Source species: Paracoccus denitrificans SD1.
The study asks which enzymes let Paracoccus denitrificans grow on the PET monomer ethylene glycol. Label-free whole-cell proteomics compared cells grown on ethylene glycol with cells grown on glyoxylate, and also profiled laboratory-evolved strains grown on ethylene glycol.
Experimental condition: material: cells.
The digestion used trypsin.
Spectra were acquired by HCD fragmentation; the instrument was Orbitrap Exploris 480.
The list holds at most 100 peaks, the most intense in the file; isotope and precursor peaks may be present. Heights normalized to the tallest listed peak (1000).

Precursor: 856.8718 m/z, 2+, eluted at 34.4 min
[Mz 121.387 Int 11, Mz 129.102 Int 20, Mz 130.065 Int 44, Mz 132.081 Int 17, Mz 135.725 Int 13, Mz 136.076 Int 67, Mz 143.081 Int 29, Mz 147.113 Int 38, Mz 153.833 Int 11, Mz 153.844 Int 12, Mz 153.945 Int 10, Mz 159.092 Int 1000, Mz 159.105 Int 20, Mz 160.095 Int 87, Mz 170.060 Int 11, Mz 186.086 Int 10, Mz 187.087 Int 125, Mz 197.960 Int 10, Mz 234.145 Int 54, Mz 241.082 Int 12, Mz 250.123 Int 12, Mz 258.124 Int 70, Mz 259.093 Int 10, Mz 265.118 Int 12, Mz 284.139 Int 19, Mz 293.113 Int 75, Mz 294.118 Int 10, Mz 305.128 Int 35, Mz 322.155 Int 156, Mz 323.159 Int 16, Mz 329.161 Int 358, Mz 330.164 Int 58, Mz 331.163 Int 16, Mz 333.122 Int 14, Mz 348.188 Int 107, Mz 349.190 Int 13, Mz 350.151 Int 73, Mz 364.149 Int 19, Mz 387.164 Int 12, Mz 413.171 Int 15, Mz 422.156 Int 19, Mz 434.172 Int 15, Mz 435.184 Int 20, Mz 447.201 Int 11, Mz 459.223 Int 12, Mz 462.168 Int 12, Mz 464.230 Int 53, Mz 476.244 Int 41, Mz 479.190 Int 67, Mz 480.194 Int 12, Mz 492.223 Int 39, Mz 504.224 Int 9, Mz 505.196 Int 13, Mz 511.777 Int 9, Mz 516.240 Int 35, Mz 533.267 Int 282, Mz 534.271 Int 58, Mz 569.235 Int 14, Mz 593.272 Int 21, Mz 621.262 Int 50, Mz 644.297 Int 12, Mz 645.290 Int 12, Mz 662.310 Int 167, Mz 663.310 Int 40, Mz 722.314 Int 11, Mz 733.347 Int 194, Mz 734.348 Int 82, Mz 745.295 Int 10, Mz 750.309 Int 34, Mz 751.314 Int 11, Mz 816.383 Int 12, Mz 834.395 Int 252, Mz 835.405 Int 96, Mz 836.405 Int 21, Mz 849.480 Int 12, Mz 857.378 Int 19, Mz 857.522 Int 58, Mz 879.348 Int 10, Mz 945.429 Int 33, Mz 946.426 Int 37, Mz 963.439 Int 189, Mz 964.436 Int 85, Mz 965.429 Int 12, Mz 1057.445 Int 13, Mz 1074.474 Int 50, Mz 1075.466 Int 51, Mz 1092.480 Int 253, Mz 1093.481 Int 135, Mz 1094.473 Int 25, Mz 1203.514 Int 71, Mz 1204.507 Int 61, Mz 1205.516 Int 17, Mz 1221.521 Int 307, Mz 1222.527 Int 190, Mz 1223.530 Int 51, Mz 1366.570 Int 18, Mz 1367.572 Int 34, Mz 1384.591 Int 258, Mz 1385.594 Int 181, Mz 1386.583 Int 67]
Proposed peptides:
- AAWYEEETAEGQNSK	secure
Modifications: none; Matched intensity: 88%; Protein match: Reverse transcriptase domain-containing protein (Pden_0447, A1AZ67); Residues: 122-136; Taxon: Paracoccus denitrificans; Precursor neutral mass: 1711.729 Da; Order not shown by the fragments: none
Annotated peaks:
  129.102 y(1)-H2O
  136.076 Y immonium
  143.081 b(2)
  147.113 y(1)
  159.092 W immonium
  160.095 W immonium isotope
  186.086 internal GQ
  234.145 y(2)
  241.082 internal EE-H2O
  258.124 internal AW
  259.093 internal EE
  265.118 internal YE-CO
  293.113 internal YE
  294.118 internal YE isotope
  322.155 internal WY-CO
  323.159 internal WY-CO isotope
  329.161 b(3)
  330.164 b(3) isotope
  331.163 y(3)-NH3
  348.188 y(3)
  349.190 y(3) isotope
  350.151 internal WY
  387.164 internal GQNS
  422.156 internal YEE
  459.223 y(4)-NH3
  464.230 a(4)
  476.244 y(4)
  479.190 internal WYE
  480.194 internal WYE isotope
  492.223 b(4)
  516.240 y(5)-NH3
  533.267 y(5)
  534.271 y(5) isotope
  593.272 a(5)
  621.262 b(5)
  644.297 y(6)-H2O
  645.290 y(6)-NH3
  662.310 y(6)
  663.310 y(6) isotope
  722.314 a(6)
  733.347 y(7)
  734.348 y(7) isotope
  750.309 b(6)
  751.314 b(6) isotope
  816.383 y(8)-H2O
  834.395 y(8)
  835.405 y(8) isotope
  836.405 y(8) 2nd isotope
  879.348 b(7)
  945.429 y(9)-H2O
  946.426 y(9)-H2O isotope
  963.439 y(9)
  964.436 y(9) isotope
  1074.474 y(10)-H2O
  1092.480 y(10)
  1093.481 y(10) isotope
  1203.514 y(11)-H2O
  1204.507 y(11)-H2O isotope
  1205.516 y(11)-H2O 2nd isotope
  1221.521 y(11)
  1222.527 y(11) isotope
  1223.530 y(11) 2nd isotope
  1366.570 y(12)-H2O
  1384.591 y(12)
  1385.594 y(12) isotope